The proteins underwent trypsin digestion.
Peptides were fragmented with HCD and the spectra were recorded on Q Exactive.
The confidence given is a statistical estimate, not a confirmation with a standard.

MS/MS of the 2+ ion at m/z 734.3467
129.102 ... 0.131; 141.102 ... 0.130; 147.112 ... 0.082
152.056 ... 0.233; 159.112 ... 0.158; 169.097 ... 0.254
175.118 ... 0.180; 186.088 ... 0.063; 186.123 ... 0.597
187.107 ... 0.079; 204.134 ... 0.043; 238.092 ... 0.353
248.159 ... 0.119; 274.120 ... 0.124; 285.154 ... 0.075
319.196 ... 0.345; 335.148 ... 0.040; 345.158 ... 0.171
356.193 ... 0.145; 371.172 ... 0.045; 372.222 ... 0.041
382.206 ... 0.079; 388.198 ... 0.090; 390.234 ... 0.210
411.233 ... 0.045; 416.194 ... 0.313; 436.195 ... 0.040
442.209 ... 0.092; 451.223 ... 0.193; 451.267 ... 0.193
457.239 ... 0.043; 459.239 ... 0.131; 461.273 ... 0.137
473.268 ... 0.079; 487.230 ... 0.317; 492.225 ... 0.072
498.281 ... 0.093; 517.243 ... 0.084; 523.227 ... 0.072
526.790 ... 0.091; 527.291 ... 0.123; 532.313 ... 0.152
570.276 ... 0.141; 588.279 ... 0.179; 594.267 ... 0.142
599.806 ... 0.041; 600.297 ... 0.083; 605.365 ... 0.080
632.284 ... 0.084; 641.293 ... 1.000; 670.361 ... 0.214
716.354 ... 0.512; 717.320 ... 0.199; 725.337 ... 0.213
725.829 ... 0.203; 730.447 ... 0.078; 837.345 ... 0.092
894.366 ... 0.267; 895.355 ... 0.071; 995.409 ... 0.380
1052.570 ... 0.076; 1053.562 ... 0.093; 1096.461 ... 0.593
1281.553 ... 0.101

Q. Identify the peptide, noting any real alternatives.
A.
1) SVK(cam)TTGNEASTC(cam)R | very likely

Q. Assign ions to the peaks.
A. 159.112: a2, 169.097: b2-H2O, 175.118: y1, 187.107: b2, 335.148: y2, 372.222: b3, 436.195: y3, 473.268: b4, 523.227: y4, 594.267: y5, 632.284: y11-H2O++, 641.293: y11++, 725.337: parent-H2O++, 725.829: parent-NH3++, 837.345: y7, 894.366: y8, 995.409: y9, 1096.461: y10

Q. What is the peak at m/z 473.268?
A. The peak at m/z 473.268 is assigned to b4, which represents the first 4 residues (SVKT), charge 1+.